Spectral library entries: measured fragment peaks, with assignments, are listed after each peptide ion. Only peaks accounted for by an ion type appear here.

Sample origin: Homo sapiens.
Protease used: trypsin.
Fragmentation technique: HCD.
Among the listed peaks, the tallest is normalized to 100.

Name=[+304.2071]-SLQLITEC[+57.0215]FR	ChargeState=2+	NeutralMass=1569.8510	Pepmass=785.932
"mz","rel_int","assignment"
"112.087","15","imm. R-NH3"
"120.081","67","imm. F"
"175.119","100","y1"
"305.161","22","y2-NH3"
"305.215","48","whole tag"
"392.247","43","b1"
"465.192","14","y3-NH3"
"482.218","46","y3"
"505.329","22","b2"
"633.390","81","b3"
"712.311","21","y5"
"746.472","76","b4"
"825.388","22","y6"
"859.555","27","b5"
"938.477","33","y7"
"1066.533","35","y8"
"1179.622","15","y9"
How sure: very high, 99%

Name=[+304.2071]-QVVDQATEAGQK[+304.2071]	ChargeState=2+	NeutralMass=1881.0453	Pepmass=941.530
"mz","rel_int","assignment"
"305.215","24","whole tag"
"405.280","15","a1"
"433.274","100","b1"
"451.323","46","y1"
"504.348","17","a2"
"532.342","61","b2"
"579.379","10","y2"
"603.418","5","a3"
"631.412","37","b3"
"636.401","53","y3"
"707.437","40","y4"
"746.437","78","b4"
"818.472","5","y5-H2O"
"836.481","19","y5"
"874.495","36","b5"
"919.525","5","y6-H2O"
"932.526","7","prec-H2O++"
"933.020","10","prec-NH3++"
"937.527","26","y6"
"945.530","33","b6"
"1008.569","19","y7"
"1028.567","5","b7-H2O"
"1046.580","14","b7"
"1119.597","9","y8-NH3"
"1136.623","24","y8"
"1157.613","8","b8-H2O"
"1175.619","23","b8"
"1246.656","19","b9"
"1251.658","18","y9"
"1303.688","6","b10"
"1350.716","17","y10"
"1431.751","9","b11"
"1449.784","11","y11"
How sure: very high, 99%

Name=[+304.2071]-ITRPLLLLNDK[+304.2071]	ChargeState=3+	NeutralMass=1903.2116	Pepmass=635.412
"mz","rel_int","assignment"
"305.215","18","whole tag"
"338.228","10","b3++"
"378.241","13","b4-NH3++"
"418.300","16","b1"
"451.321","100","y1"
"556.383","8","b7++"
"566.347","11","y2"
"612.926","8","b8++"
"658.421","20","b3-NH3"
"669.949","6","b9++"
"680.391","21","y3"
"727.455","24","b10++"
"793.474","14","y4"
"868.556","20","b5-NH3"
"906.569","6","y5"
"981.641","10","b6-NH3"
"1229.787","7","y8"
"1453.907","9","b10"
"1454.907","10","b10 isotope"
How sure: very high, 99%